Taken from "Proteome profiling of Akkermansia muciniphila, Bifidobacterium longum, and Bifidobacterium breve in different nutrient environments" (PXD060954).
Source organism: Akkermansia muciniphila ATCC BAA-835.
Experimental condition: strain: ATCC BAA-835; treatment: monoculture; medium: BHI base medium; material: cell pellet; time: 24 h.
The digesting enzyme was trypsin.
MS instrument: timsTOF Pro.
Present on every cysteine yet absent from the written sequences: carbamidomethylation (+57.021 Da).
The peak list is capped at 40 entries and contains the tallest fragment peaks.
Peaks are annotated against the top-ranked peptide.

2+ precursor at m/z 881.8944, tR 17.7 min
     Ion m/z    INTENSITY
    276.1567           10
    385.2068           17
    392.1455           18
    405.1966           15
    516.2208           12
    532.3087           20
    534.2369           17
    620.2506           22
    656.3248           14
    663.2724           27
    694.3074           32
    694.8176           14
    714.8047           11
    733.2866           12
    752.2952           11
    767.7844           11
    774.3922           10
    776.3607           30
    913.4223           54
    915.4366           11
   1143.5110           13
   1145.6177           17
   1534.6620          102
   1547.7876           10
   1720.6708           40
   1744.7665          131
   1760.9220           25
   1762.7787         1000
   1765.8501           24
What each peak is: {"y2": 276.1567, "y3": 405.1966, "y4-H2O": 516.2208, "y4": 534.2369, "b5": 620.2506, "y5": 663.2724, "y11++": 694.3074, "b6-H2O": 733.2866, "y6": 776.3607, "y7": 913.4223, "y9": 1143.5110, "y12": 1534.6620, "p": 1762.7787}
Call: EVFDEMVHIEEEEK
Confidence: almost certain
Chemical formula: C76H115N17O29S
Theoretical neutral mass: 1761.7767 Da
Precursor error: -1.4 ppm
Share of listed intensity explained: 78%
Source protein: General substrate transporter (Amuc_0419, B2UNE5)
Organism: Akkermansia muciniphila
Neutral mass: 1761.774 Da
Residues the ladder does not order: E1-V2, D4-E5, M6-V7, E13-K14